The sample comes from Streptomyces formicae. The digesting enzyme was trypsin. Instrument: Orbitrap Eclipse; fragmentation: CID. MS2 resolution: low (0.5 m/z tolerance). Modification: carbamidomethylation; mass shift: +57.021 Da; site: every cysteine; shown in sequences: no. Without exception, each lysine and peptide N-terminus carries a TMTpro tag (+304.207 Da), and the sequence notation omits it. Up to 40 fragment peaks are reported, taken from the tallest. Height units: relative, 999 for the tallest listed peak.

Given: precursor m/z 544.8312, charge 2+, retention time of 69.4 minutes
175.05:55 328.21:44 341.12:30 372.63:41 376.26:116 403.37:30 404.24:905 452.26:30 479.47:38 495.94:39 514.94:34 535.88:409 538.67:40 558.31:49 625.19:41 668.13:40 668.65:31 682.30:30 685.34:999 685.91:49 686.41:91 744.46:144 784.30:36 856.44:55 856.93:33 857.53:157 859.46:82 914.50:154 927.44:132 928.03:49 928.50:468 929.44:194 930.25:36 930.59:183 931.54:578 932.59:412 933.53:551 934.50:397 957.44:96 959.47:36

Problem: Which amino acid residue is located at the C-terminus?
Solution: Arginine, written R.

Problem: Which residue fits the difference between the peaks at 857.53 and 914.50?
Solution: A difference of 56.97 is observed; it matches glycine (G), residue mass 57.02.

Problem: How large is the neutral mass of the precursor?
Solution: The calculation (m/z − 1.00728) × 2 returns 1087.648 Da.

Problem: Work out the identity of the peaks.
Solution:
ion	m/z
y1	175.05
y6	685.34
b1	404.24
b3	558.31
b4	744.46
b5	857.53
b6	914.50
y3-NH3	328.21
a1	376.26
p-H2O++	535.88

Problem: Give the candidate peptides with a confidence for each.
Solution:
* VPGWLGR: 99%

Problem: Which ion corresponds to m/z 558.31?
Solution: mz=558.31; ion=b3; description=the first 3 residues (VPG), charge 1+